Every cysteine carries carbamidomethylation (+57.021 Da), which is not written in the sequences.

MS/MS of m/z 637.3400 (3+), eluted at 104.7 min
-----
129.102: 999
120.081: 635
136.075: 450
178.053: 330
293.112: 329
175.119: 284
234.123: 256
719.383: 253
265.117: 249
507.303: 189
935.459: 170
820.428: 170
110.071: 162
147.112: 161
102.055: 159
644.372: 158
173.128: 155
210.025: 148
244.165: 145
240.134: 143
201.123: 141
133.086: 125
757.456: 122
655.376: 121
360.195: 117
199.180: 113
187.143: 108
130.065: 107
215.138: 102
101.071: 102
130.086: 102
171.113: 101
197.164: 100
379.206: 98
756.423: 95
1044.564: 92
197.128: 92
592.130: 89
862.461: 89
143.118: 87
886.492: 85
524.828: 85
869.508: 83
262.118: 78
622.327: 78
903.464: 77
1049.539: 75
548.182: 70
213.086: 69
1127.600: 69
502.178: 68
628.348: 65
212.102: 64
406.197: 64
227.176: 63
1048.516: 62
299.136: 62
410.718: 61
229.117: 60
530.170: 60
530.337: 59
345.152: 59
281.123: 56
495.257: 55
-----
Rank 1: KLLSSGFEIDTPDKFGR 0.99
Modifications: none | Calculated monoisotopic mass: 1908.9945 Da | Mass error: +1.9 ppm | Share of listed intensity explained: 25% | Cleavages seen: 8 of 16 | From protein: Serine/threonine-protein phosphatase 6 regulatory ankyrin repeat subunit B (ANKRD44, Q8N8A2) | Residues: 390-406 | Order not fixed by the main ion series: K1-E8, F15-G16
Peak assignments: imm(E) (102.055), imm(F) (120.081), y1 (175.119), y6^2 (360.195), y3 (379.206), y7^2 (410.718), y4 (507.303), y5 (622.327), y6 (719.383), y7 (820.428), b8 (862.461), y8 (935.459)

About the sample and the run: Species: Homo sapiens. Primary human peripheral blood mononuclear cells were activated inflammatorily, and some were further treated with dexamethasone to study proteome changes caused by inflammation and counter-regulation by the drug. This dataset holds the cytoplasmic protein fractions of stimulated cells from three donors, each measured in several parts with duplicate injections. Sample conditions: material: peripheral blood mononuclear cells; treatment: inflammatory stimulation; extract: cytoplasmic protein fraction; method: Q Exactive, shotgun LC-MS/MS. The proteins underwent trypsin digestion. Fragmentation = HCD.